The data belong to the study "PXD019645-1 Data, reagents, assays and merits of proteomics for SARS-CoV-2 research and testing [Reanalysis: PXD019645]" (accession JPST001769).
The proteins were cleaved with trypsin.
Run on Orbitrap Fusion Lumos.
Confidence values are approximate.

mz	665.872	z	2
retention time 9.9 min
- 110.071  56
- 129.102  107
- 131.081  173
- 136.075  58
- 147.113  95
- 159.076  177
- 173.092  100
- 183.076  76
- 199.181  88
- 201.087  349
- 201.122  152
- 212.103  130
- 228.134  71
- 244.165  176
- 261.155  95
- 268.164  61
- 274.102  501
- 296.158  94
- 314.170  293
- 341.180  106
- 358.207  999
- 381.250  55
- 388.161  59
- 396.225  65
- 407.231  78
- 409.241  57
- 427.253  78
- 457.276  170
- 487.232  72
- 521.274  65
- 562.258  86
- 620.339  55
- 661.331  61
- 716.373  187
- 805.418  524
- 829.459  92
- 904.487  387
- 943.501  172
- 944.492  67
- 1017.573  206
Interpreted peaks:
| m/z | ion |
|---|---|
| 129.102 | y1-H2O |
| 136.075 | immonium Y |
| 147.113 | y1 |
| 173.092 | a2 |
| 183.076 | b2-H2O |
| 201.087 | b2 |
| 228.134 | internal QV |
| 244.165 | y2 |
| 296.158 | b3-H2O |
| 314.170 | b3 |
| 407.231 | y3 |
| 409.241 | b4-H2O |
| 427.253 | b4 |
| 521.274 | y4 |
| 620.339 | y5 |
| 805.418 | y7 |
| 904.487 | y8 |
| 1017.573 | y9 |
Proposed sequence: EAIIVGQVNYPK
Probability: 99%
Modified residues: none; Calculated mass: 1329.7293 Da; Cleavages seen: 9 of 11; Order not fixed by the main ion series: E1-A2, G6-Q7